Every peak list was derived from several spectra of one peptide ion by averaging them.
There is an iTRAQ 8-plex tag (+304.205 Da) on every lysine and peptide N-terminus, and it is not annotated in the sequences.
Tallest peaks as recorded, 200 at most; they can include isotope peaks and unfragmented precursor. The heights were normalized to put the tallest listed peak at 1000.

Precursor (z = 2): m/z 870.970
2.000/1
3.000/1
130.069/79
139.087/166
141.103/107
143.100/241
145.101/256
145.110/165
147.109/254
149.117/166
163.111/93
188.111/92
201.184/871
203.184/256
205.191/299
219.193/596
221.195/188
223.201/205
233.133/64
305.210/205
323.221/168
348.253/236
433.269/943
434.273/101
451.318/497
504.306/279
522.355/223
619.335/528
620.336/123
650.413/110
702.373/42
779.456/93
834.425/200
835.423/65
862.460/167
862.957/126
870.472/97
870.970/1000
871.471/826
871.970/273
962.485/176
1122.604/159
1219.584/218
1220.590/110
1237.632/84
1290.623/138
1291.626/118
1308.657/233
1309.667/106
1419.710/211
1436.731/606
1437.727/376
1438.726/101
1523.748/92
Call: QADTNQEQAK, confident
PTMs: only the fixed ones | Elemental formula: C58[13C]14H121N21[15N]2O26 | Bonds covered: 8 of 9 | Protein: Sec-independent protein translocase protein TatA (tatA, P69428) | Order not fixed by the main ion series: T4-N5
Annotation: [(305.210, "tag ion"), (433.269, "b1"), (434.273, "b1 isotope"), (451.318, "y1"), (504.306, "b2"), (522.355, "y2"), (619.335, "b3"), (620.336, "b3 isotope"), (650.413, "y3"), (702.373, "b4-H2O"), (779.456, "y4"), (834.425, "b5"), (835.423, "b5 isotope"), (862.460, "precursor-NH3++"), (862.957, "precursor-NH3++ isotope"), (870.970, "precursor++"), (871.471, "precursor++ isotope"), (871.970, "precursor++ 2nd isotope"), (962.485, "b6"), (1122.604, "y7"), (1219.584, "b8"), (1220.590, "b8 isotope"), (1237.632, "y8"), (1290.623, "b9"), (1291.626, "b9 isotope"), (1308.657, "y9"), (1309.667, "y9 isotope")]

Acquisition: The biological material was derived from Escherichia coli. How were the ions fragmented? By HCD.